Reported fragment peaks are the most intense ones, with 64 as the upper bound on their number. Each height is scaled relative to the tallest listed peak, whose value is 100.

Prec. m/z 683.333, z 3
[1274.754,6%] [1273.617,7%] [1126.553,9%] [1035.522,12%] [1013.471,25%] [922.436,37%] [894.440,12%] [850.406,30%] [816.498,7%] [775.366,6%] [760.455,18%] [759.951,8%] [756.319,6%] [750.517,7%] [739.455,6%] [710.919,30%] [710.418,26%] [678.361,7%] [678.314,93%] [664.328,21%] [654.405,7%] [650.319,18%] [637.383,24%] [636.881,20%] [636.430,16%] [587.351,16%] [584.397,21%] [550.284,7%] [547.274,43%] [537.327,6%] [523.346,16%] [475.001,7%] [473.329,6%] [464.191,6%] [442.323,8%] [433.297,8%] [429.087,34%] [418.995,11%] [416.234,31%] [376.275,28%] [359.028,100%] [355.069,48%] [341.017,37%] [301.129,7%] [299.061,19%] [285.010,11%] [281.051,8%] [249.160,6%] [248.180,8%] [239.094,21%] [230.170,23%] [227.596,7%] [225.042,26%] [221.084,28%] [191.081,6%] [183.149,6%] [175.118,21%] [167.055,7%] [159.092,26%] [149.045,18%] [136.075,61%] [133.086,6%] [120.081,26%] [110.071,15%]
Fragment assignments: 120.081 [imm. F]; 136.075 [imm. Y]; 159.092 [imm. W]; 175.118 [y1]; 230.170 [intact tag]; 416.234 [b2]; 464.191 [int YWN]; 547.274 [b3]; 550.284 [y4]; 650.319 [a4]; 664.328 [y5]; 678.314 [b4]; 775.366 [b5]; 850.406 [y6]; 894.440 [a6]; 922.436 [b6]; 1013.471 [y7]; 1035.522 [b7]; 1126.553 [y8]; 1273.617 [y9]
Peptide call: [TMT6plex]-ADMMPFLYWNMMLR
Assignment confidence: 99%
Modifications: a TMT 6/10/11-plex tag on the N-terminus
Formula: C91[13C]4H143N20[15N]O21S4
Theoretical neutral mass: 2046.9755 Da
Intensity explained: 41%
Bonds covered: 10 of 13
Protein's organism: Mus musculus
Measured neutral mass: 2046.977 Da

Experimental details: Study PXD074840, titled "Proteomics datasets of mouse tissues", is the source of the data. This one is from Mus musculus. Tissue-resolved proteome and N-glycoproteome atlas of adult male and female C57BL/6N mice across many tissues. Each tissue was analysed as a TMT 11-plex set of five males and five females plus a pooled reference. Recorded for this sample: strain: C57BL/6N; sex: male and female mixed in TMT set. For digestion, trypsin was used. MS/MS on Orbitrap Exploris 240, fragmentation by HCD.